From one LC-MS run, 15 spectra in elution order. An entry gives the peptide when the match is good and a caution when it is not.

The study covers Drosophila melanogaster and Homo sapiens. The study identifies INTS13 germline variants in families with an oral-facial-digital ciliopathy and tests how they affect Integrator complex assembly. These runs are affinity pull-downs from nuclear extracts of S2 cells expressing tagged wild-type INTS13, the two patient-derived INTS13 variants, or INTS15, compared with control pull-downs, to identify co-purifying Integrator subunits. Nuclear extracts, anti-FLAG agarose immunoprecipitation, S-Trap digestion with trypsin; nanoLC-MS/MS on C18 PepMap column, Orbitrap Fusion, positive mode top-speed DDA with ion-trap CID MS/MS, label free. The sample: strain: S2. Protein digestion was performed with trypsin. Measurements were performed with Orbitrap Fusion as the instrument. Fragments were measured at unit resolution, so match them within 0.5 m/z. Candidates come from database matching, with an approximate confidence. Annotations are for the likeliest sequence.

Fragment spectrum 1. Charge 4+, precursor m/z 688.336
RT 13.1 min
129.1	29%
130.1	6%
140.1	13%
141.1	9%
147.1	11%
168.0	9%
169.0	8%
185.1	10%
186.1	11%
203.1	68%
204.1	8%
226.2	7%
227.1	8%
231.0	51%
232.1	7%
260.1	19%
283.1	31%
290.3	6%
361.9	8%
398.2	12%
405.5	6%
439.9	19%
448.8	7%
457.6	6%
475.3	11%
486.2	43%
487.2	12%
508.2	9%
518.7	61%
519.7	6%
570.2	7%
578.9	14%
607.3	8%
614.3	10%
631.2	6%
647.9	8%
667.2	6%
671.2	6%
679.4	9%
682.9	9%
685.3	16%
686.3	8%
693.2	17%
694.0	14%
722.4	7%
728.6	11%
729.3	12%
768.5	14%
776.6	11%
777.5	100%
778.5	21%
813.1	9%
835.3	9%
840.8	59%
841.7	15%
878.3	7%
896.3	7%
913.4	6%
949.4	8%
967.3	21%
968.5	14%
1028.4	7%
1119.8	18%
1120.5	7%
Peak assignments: no ion series assigned
Assignment: no confident match

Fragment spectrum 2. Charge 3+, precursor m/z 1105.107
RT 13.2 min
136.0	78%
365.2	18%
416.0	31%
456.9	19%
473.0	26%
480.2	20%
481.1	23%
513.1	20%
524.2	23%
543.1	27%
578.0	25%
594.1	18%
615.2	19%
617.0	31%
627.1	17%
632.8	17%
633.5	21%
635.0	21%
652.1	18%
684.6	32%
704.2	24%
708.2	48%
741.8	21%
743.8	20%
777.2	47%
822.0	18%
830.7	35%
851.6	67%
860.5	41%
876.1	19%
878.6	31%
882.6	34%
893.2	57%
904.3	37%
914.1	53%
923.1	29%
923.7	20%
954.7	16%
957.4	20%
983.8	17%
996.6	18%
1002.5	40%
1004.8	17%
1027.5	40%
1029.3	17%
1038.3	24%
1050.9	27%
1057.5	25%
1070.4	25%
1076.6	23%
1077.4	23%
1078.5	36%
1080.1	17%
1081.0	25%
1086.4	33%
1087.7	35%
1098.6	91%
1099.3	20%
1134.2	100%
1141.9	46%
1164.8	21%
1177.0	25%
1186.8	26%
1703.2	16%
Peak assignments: no ion series assigned
Assignment: unidentified

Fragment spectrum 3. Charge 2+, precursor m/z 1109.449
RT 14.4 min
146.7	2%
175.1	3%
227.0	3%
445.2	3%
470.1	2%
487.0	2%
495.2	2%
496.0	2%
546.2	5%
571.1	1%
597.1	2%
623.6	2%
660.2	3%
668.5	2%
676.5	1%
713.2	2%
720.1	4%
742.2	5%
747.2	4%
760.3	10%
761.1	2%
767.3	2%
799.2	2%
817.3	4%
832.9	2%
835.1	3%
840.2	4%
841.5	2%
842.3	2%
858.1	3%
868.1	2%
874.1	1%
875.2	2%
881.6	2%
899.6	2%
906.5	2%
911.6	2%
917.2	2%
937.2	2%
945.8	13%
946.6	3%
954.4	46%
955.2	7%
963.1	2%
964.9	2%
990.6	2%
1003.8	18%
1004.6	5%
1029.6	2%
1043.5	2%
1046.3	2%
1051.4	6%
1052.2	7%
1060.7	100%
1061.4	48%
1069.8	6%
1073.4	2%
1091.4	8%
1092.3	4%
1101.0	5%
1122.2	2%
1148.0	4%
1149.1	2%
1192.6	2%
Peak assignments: no ion series assigned
Assignment: none found

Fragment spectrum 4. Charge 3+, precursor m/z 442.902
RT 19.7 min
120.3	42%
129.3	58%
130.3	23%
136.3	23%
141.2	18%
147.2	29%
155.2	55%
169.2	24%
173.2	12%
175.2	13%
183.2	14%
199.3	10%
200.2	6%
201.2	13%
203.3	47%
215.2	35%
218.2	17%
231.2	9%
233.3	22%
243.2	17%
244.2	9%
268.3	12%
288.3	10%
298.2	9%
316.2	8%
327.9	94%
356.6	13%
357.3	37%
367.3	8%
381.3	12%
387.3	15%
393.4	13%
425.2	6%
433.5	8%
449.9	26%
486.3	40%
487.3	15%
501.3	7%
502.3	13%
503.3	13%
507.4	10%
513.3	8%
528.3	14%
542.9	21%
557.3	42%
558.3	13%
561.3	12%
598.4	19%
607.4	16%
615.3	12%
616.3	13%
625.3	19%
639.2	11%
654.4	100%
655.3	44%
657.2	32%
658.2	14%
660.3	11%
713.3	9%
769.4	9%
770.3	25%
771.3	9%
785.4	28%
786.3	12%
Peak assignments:
ion	m/z
y1	147.2
y2	218.2
y3	381.3
y4	528.3
y5	657.2
y6	785.4
y6^2+	393.4
y7^2+	449.9
y8^2+	507.4
y9^2+	542.9
y10^2+	607.4
b2	243.2
a2	215.2
F immonium	120.3
Y immonium	136.3
y5 iso1	658.2
y6 iso1	786.3
Assignment: LEADIKEFYAK
Confidence: high, 99%
Intensity explained: 27% | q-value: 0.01

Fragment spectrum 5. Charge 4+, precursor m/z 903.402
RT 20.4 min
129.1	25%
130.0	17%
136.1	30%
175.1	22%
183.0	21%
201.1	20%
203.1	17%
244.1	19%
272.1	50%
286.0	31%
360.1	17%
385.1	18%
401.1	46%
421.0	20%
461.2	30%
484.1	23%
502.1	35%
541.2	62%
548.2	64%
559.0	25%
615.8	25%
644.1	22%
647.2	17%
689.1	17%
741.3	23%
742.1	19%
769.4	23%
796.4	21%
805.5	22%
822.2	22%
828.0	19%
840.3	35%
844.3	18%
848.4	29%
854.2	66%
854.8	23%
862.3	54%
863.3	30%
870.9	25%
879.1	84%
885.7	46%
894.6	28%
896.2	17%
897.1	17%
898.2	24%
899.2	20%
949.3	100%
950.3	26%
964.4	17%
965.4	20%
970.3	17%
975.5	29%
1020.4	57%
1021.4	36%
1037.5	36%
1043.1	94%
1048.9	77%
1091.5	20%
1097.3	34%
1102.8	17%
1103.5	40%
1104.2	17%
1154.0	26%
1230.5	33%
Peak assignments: no ion series assigned
Assignment: unassigned

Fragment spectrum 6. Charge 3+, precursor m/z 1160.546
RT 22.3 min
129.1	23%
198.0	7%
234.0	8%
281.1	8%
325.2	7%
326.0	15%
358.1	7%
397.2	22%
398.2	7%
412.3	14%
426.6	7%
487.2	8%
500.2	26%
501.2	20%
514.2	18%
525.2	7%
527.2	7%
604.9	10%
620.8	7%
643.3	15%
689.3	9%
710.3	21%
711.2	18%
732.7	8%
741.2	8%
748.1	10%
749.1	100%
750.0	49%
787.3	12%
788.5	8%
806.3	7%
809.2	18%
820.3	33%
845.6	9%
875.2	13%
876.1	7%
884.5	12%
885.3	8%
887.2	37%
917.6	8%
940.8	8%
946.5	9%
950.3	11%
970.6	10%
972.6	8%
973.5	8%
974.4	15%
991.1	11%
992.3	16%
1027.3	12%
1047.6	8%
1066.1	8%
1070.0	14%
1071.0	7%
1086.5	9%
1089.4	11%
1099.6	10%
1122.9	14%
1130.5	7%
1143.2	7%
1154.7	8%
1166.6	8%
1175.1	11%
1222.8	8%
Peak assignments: no ion series assigned
Assignment: no peptide assigned

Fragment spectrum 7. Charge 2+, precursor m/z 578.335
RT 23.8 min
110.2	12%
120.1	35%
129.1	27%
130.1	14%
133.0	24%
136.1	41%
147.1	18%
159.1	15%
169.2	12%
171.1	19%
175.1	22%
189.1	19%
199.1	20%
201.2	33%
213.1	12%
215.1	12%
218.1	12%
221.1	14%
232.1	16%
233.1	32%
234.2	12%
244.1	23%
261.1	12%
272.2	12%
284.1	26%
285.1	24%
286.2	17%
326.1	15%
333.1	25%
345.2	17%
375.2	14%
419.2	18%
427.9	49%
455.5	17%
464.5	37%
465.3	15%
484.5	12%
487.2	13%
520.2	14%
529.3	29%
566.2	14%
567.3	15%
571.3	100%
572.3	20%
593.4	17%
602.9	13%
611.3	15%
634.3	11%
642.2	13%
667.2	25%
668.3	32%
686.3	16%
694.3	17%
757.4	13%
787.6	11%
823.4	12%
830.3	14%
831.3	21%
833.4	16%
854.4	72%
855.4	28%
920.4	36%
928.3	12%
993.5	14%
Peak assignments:
ion	m/z
y1	147.1
y2	244.1
y3	345.2
y5	529.3
y6	642.2
y7	757.4
y8	854.4
y8^2+	427.9
y9^2+	484.5
b2	189.1
y1-18	129.1
b2-18	171.1
b3-18	284.1
y8 iso1	855.4
Assignment: TSLPDIALTPK
Confidence: high, 99%
Intensity explained: 27% | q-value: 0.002

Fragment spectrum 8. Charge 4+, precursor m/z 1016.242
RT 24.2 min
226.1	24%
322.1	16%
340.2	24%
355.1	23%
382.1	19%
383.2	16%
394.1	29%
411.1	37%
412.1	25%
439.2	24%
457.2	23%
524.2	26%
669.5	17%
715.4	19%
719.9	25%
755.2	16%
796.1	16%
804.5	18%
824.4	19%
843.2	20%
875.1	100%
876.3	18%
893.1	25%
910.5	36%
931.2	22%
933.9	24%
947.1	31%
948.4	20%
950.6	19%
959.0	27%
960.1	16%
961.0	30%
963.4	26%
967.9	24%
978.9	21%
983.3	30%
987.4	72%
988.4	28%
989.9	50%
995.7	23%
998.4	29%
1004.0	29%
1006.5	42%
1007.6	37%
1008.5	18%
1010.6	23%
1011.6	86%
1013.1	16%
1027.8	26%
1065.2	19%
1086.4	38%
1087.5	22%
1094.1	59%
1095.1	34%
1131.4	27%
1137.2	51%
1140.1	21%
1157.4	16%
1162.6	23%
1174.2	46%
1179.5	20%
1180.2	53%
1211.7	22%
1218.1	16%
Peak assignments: no ion series assigned
Assignment: unassigned

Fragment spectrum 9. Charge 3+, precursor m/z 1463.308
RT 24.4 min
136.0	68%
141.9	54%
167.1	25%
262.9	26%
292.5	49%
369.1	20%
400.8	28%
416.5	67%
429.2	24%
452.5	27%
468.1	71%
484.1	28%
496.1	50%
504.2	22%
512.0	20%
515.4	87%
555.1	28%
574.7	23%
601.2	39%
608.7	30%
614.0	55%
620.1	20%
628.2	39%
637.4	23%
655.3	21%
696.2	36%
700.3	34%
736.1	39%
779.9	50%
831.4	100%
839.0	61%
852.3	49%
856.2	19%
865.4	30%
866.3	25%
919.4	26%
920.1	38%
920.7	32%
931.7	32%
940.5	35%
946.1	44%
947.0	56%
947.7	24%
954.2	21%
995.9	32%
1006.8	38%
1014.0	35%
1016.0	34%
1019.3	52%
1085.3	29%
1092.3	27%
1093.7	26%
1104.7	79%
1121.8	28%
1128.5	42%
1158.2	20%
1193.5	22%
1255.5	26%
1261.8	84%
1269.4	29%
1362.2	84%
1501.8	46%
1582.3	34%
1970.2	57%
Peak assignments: no ion series assigned
Assignment: no confident match

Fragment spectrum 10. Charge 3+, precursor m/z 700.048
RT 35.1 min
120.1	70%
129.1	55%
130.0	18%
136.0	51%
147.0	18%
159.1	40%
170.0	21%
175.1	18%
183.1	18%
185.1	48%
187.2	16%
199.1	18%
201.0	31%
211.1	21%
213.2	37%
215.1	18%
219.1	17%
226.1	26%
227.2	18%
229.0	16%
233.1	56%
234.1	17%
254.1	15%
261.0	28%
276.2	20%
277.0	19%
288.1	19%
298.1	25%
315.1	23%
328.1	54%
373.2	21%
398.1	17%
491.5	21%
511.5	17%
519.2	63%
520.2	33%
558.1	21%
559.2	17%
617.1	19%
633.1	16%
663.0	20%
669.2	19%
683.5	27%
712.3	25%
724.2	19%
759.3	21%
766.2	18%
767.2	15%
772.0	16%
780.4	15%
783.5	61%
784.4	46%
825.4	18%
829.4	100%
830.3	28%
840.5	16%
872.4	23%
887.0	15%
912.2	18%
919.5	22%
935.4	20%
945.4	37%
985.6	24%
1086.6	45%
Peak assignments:
ion	m/z
y1	147.0
y2	261.0
y3	398.1
y4	558.1
y12^2+	724.2
y14^2+	829.4
b2	213.2
b3	328.1
b16^2+	919.5
y1-18	129.1
a2	185.1
F immonium	120.1
Assignment: LVDIPLSTSFLQLLC(+57.02)HNK
Confidence: fairly high, 95%
Intensity explained: 28% | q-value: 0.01

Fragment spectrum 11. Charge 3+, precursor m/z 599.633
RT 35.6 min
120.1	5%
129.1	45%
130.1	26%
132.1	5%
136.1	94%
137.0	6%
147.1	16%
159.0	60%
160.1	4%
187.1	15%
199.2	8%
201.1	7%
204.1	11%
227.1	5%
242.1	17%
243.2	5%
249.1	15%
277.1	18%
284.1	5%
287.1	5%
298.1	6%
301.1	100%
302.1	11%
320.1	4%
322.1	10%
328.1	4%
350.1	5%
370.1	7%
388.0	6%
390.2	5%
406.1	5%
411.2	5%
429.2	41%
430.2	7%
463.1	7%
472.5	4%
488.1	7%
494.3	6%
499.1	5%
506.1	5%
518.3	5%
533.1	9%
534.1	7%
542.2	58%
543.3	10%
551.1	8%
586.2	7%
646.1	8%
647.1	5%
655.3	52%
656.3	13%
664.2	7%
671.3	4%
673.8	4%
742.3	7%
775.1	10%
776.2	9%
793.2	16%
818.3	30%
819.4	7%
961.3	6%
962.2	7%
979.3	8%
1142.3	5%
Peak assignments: no ion series assigned
Assignment: not identified

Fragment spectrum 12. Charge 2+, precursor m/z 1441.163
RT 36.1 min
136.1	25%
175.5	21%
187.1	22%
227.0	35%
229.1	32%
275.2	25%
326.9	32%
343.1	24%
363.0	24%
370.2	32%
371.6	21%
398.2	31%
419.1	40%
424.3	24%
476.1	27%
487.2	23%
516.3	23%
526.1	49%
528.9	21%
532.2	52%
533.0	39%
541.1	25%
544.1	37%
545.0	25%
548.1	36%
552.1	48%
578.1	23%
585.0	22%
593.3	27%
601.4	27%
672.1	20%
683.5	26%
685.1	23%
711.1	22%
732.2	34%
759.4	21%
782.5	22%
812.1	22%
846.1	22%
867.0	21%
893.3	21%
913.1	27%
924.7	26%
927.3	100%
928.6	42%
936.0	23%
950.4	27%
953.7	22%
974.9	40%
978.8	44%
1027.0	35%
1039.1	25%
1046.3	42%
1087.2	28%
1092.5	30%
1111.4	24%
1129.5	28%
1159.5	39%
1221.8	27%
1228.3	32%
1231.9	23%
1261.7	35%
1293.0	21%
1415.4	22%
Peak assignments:
ion	m/z
b2	229.1
b5	526.1
b9	927.3
b10	1087.2
b13	1415.4
Y immonium	136.1
Assignment: IDLSPSASRC(+57.02)TINLQDHETSC(+57.02)SAYR
Confidence: low, 40%

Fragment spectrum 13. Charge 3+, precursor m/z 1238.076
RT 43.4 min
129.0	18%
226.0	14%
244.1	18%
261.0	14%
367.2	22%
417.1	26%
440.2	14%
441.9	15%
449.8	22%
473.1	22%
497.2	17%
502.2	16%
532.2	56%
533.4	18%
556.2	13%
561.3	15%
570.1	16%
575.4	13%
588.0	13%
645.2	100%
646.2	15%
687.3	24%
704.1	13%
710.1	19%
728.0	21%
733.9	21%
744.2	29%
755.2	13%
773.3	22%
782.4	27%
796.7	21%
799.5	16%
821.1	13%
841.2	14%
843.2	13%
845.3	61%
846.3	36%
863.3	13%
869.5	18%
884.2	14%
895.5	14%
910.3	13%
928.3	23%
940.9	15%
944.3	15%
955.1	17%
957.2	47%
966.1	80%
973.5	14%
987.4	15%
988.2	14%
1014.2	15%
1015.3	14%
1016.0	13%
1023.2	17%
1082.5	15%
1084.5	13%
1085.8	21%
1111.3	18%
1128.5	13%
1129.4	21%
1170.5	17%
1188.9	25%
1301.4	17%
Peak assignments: no ion series assigned
Assignment: no peptide assigned

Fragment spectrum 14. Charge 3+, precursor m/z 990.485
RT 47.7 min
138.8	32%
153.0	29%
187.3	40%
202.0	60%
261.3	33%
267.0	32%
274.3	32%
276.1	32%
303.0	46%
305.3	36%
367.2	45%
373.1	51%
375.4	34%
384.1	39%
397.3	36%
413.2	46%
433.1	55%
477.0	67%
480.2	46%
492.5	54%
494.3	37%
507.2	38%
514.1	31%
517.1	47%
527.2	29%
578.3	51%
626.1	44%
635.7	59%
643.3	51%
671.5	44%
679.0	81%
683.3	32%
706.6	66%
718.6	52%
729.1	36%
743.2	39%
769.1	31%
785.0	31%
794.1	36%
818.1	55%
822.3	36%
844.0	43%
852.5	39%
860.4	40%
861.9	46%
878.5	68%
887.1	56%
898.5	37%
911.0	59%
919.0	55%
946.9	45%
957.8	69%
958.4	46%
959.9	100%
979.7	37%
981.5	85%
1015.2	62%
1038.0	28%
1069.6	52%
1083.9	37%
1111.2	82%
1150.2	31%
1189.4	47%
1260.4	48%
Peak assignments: no ion series assigned
Assignment: no confident match

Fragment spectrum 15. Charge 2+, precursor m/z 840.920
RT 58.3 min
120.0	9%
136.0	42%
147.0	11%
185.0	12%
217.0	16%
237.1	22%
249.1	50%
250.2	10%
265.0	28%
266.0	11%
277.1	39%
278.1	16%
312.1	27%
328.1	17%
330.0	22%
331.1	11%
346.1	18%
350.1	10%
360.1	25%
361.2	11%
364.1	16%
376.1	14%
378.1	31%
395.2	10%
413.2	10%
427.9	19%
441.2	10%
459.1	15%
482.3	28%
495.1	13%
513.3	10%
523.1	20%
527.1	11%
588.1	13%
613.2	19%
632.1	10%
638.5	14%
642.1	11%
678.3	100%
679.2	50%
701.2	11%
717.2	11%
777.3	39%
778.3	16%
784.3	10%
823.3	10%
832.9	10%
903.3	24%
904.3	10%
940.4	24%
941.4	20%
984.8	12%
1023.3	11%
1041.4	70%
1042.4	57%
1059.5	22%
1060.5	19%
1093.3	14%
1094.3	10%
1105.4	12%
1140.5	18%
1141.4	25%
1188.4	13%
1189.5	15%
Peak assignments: no ion series assigned
Assignment: unassigned